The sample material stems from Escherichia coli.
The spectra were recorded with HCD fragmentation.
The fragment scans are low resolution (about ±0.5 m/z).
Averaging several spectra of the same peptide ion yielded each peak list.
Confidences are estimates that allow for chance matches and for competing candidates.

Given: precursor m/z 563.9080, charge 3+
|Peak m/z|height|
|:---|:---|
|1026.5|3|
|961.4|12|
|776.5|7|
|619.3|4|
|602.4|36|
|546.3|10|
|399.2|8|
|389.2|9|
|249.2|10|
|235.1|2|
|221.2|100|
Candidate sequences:
- TFSDDVEM[+15.9949]M[+15.9949]LEANR: tentative, 60%
Peak annotations: 221.2 = a2; 602.4 = y5; 249.2 = b2; 776.5 = b7-H2O